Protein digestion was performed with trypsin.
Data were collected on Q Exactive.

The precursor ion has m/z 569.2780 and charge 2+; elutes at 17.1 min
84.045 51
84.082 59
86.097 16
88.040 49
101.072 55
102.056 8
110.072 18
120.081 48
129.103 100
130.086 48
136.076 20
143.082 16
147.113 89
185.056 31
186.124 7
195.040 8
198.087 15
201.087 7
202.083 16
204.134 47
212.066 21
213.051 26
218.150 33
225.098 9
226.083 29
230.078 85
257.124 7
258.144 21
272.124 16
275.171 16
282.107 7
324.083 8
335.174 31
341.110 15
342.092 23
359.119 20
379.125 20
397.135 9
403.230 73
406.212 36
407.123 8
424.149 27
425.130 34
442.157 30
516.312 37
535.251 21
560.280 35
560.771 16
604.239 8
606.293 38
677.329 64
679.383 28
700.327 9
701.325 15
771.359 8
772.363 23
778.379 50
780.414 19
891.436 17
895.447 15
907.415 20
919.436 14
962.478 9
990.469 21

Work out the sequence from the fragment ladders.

With m/z 569.2780 and charge 2+, the precursor has a neutral mass of 1136.541 Da.

y series from the C-terminal end, starting value H2O + H+ (19.018):
y1 147.113: +128.095 = K
y2 275.171: +128.058 = Q
y 403.230: +128.059 = possibly Q, or A + G (order not shown)
y 516.312: +113.082 = L/I
y 679.383: +163.071 = Y
y 780.414: +101.031 = T
y 895.447: +115.033 = D
Gap between the last y ion and the whole peptide (MH+): 242.10 = possibly N + Q (order not shown)

Putting the steps together: <gap 242.10>DTYL<gap 128.059>QK. This is not a full sequence. L stands for leucine or isoleucine, which have the same mass.

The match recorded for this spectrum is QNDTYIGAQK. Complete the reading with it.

242.10: QN, 242.102 by calculation
128.059: GA, 128.059 by calculation
Peptide mass: 1136.546 Da (calculated).

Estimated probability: 0.99
Peak identities:
  129.103 y1-H2O
  147.113 y1
  403.230 y4
  84.082 immonium K-NH3
  101.072 a1
  84.045 immonium Q-NH3
  88.040 immonium D
  130.086 y1-NH3
  516.312 y5
  560.280 p-H2O²⁺
  442.157 b4-NH3
  226.083 b2-NH3
  679.383 y6
  258.144 y2-NH3
  136.076 immonium Y
  780.414 y7
  86.097 immonium L/I
  560.771 p-NH3²⁺
  275.171 y2
  895.447 y8
  341.110 b3-NH3
  225.098 b2-H2O
  604.239 b5-H2O
  257.124 int GAQ
Probable co-eluting peptide: DNETAAEAMGK, 2+, precursor 568.75. Ions: y2 204.134, b2 230.078, y3 335.174, b3 359.119, y4 406.212, y5 535.251, y6 606.293, y7 677.329, y8 778.379, y9 907.415